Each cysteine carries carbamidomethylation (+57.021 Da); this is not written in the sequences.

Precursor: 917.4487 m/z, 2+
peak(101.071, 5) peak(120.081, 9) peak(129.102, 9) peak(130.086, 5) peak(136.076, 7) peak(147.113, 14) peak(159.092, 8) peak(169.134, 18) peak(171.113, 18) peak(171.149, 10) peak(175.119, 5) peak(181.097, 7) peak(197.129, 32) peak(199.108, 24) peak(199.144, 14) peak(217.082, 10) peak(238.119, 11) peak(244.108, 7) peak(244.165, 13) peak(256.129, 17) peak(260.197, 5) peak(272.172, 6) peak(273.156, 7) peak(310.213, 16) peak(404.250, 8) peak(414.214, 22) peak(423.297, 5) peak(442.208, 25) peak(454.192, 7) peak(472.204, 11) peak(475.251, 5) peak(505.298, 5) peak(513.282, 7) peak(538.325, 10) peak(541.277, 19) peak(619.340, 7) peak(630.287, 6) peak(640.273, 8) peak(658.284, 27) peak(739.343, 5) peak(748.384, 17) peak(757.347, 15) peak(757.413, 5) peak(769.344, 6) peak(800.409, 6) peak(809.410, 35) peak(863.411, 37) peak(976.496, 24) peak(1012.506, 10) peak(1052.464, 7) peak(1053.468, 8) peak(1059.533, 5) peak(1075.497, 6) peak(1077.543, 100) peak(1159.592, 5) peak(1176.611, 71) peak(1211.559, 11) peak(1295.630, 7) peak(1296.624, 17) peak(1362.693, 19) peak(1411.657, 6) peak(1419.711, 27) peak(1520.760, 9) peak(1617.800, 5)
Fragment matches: 1077.543: y10, 1176.611: y11, 863.411: y8, 809.410: y15++, 1419.711: y13, 658.284: b6, 442.208: int. PTGW, 199.108: int. PT, 976.496: y9, 541.277: int. PTGWV, 1362.693: y12, 171.113: int. PT-CO, 748.384: y7, 256.129: int. PTG, 757.347: b7, 147.113: y1, 238.119: int. PTG-H2O, 472.204: b5, 217.082: b2, 1520.760: y14, 129.102: y1-H2O, 404.250: y4, 640.273: b6-H2O, 159.092: imm(W), 619.340: y6, 454.192: b5-H2O, 244.108: int. GW, 181.097: int. PT-H2O, 800.409: y15-H2O++, 630.287: a6, 505.298: y5, 260.197: y2, 130.086: y1-NH3, 1617.800: y15, 739.343: b7-H2O, 1159.592: y11-NH3, 1059.533: y10-H2O
Sequence: TDPTGWVTIDENTGSIK (very high)
Modified residues: none
Formula: C79H124N20O30
Precursor mass error: +2.0 ppm
Backbone bonds with an ion: 14 of 16
Species: Homo sapiens
Precursor neutral mass: 1832.883 Da
Order not fixed by the main ion series: T1-D2, G14-S15

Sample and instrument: The sample derives from Homo sapiens. Experimental condition: material: saliva; clinical group: healthy; fraction: 6. Which fragmentation method? HCD.